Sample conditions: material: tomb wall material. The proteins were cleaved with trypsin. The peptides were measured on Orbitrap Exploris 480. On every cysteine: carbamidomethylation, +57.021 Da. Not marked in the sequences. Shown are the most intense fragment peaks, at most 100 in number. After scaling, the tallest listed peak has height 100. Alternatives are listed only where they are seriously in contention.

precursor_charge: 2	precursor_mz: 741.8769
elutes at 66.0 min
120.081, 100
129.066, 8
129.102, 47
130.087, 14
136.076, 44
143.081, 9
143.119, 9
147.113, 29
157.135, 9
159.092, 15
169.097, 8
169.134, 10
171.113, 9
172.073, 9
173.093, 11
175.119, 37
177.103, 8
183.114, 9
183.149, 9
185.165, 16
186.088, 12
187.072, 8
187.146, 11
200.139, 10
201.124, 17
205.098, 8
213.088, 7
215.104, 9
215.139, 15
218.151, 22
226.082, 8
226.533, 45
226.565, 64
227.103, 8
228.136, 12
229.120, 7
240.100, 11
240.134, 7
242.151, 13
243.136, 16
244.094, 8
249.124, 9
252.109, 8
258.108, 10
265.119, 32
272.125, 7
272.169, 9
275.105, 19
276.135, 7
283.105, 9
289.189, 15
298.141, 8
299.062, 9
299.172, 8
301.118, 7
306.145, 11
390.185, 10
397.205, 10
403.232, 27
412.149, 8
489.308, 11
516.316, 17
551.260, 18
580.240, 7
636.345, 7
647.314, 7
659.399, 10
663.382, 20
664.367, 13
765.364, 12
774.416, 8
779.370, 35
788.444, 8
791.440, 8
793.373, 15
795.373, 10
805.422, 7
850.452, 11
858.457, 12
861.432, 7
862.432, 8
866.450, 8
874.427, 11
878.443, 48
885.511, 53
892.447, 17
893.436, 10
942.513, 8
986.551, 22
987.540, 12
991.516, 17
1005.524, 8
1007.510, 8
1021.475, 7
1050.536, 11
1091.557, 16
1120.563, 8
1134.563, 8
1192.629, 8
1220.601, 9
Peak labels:
y1 +K 147.113
y2 +A 218.151
y3 +A 289.189
y5 +VT 489.308
y7 +AV 659.399
y8 +E 788.444
y9 +P 885.511
y10 +T 986.551
y1-H2O 129.102
y1-NH3 130.087
y2-H2O 200.139
y2-NH3 201.124
b2-H2O 275.105
b5-H2O 580.240
a2 265.119
internal PEA 298.141
internal GFT 306.145
imm. F 120.081
imm. Y 136.076
Potential peptides:
- EYGFTPEAVVTAAK, probability 99%
Monoisotopic mass: 1481.7402 Da
Mass error: -0.6 ppm
Cleavages seen: 8 of 13
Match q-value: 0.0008
Measured neutral mass: 1481.739 Da
Order not fixed by the main ion series: E1-F4, A8-V9, V10-T11